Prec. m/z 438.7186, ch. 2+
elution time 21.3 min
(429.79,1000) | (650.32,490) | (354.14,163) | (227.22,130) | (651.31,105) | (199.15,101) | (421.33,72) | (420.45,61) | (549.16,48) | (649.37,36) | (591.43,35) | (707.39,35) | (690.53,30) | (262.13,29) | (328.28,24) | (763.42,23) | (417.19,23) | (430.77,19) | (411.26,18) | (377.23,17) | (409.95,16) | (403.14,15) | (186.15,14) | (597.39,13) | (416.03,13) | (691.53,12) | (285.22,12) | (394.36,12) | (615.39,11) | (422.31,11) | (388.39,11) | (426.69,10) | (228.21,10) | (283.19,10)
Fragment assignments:
262.13 y2
377.23 y3
549.16 y5
650.32 y6
763.42 y7
227.22 b2
328.28 b3
615.39 b6
199.15 a2
429.79 precursor-H2O++
651.31 y6 isotope
Putative peptide: ILTGDN(deam)DK
Reliability: 0.98
Close rivals: none in contention
PTMs: deamidation on N6
Elemental formula: C36H61N9O16
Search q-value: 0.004
Precursor neutral mass: 875.423 Da
Order taken from the database: G4-D5, D7-K8

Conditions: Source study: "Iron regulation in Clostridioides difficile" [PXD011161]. The sample material stems from Clostridioides difficile 050-P50-2011. Sample details: material: cells (cytoplasmic proteome); genotype: wild type; treatment: high iron; dose: 15 µM iron; time: exponential growth phase; medium: Clostridium difficile minimal medium (CDMM). enzyme=trypsin. Acquisition details: instrument LTQ Orbitrap Elite, fragmentation CID. Fragment masses are of low resolution, good to about 0.5 m/z.